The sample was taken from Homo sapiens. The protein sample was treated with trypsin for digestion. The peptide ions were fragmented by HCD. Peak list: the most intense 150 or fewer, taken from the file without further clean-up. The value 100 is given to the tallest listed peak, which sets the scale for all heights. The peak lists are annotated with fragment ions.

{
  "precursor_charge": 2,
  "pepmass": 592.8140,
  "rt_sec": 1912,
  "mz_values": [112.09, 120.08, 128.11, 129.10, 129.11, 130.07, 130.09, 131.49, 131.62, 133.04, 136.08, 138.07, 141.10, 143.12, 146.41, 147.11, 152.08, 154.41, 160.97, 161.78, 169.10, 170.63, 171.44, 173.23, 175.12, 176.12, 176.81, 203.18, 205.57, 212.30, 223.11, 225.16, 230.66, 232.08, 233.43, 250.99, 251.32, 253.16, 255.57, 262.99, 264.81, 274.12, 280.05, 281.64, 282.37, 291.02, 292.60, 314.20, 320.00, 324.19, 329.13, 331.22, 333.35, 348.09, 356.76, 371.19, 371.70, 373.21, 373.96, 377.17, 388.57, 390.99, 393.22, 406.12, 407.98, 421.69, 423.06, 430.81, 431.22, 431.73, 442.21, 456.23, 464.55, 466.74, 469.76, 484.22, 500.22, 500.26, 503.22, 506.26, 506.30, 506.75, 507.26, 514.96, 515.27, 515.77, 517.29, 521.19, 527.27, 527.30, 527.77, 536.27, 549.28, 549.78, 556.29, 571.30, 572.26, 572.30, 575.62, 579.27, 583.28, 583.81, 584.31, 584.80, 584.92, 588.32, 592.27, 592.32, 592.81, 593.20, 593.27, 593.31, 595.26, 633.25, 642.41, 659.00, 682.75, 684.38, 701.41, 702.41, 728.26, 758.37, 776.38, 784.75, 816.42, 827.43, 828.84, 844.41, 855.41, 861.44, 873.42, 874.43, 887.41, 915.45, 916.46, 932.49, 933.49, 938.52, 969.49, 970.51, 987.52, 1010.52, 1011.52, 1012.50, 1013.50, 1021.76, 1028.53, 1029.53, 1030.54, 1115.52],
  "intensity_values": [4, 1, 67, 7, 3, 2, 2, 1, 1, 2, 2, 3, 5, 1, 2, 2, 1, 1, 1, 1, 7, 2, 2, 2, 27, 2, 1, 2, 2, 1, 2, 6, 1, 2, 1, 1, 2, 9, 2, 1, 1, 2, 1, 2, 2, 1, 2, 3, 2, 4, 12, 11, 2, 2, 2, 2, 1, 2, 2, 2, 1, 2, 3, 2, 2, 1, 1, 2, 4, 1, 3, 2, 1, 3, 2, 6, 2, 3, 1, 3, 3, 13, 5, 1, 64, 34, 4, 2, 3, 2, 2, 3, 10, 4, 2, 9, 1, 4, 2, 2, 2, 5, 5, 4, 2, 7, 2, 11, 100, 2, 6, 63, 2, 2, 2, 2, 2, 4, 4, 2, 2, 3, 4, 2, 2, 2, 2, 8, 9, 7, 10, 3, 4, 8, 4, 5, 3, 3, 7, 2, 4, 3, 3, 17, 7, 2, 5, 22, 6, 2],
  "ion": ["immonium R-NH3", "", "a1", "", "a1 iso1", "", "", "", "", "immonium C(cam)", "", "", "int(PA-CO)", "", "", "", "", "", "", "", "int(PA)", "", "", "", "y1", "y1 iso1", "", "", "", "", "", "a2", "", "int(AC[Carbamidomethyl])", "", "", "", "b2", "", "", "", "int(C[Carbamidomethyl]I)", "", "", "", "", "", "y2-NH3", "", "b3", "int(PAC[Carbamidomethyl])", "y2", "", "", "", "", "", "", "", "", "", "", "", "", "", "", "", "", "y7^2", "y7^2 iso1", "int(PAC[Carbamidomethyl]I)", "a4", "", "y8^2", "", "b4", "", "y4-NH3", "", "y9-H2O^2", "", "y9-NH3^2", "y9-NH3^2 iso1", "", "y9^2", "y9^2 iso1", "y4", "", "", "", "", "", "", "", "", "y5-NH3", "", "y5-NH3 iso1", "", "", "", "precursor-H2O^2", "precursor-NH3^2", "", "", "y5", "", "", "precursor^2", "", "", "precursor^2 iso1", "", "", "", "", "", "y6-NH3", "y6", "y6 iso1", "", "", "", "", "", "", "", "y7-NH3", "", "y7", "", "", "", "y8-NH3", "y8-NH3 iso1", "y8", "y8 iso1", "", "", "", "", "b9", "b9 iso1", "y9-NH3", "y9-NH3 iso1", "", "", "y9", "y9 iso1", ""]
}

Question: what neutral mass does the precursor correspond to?
The m/z less the proton mass (1.00728), all multiplied by 2, is 1183.613 Da.

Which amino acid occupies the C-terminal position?
Arginine [R].

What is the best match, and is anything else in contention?
[Acetyl]-IPAC[Carbamidomethyl]IAGERR
Estimated confidence: secure, 99%
Alternatives: none in contention

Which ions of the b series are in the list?
b2, b3, b4 and b9.

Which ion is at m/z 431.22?
m/z 431.22: y7^2, the last 7 residues (CIAGERR), charge 2+.